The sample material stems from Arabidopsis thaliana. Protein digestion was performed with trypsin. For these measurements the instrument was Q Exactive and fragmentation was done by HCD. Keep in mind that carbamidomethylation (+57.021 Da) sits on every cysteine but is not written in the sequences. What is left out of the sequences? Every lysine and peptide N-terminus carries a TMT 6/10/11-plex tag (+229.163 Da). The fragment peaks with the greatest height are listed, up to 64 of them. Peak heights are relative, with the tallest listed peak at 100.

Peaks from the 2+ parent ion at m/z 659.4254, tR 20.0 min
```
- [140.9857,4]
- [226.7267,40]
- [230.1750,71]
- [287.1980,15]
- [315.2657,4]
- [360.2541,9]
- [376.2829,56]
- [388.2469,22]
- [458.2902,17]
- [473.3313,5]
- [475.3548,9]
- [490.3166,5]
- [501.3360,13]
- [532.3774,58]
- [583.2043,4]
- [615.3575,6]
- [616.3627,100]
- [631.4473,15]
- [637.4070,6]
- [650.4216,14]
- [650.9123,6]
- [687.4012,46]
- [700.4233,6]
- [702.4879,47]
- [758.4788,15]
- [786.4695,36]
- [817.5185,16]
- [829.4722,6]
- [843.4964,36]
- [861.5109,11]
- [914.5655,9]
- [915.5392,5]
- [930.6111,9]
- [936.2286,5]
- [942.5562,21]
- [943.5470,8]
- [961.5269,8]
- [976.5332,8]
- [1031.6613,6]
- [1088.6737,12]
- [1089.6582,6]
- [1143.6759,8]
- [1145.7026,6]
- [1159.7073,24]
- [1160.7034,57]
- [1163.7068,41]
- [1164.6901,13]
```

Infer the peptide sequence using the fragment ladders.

In neutral form, the 2+ precursor at m/z 659.4254 has a mass of 1316.836 Da.

y ions read from the C-terminal end; the starting point is water plus a proton (19.018):
y1 376.2829: +357.2651 = K(+229.16)
y2 475.3548: +99.0719 = V
y3 532.3774: +57.0226 = G
y4 631.4473: +99.0699 = V
y5 702.4879: +71.0406 = A
y6 817.5185: +115.0306 = D
y7 930.6111: +113.0926 = L/I
y8 1031.6613: +101.0502 = T
Gap between the last y ion and the whole peptide (MH+): 286.18 = G with the terminal +229.16

b fragments, read from the N-terminus, starting with one proton (1.007):
b1 287.1980: +286.1907 = G with the terminal +229.16
b2 388.2469: +101.0489 = T
b3 501.3360: +113.0891 = L/I
b4 616.3627: +115.0267 = D
b5 687.4012: +71.0385 = A
b6 786.4695: +99.0683 = V
b7 843.4964: +57.0269 = G
b8 942.5562: +99.0598 = V
Beyond the last b ion, up to the whole peptide (MH+, less water): 357.28 = K(+229.16)

GTLDAVGVK, calculated mass 1316.807 Da, is the peptide that was matched. Note that the steps do not separate L from I.

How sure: 99%
Peak labels:
230.1750  cleaved tag
287.1980  b1
360.2541  a2
376.2829  y1
388.2469  b2
473.3313  a3
475.3548  y2
501.3360  b3
532.3774  y3
616.3627  b4
631.4473  y4
650.4216  parent-H2O^2
650.9123  parent-NH3^2
687.4012  b5
702.4879  y5
758.4788  a6
786.4695  b6
817.5185  y6
843.4964  b7
914.5655  a8
930.6111  y7
942.5562  b8
943.5470  b8+i
1031.6613  y8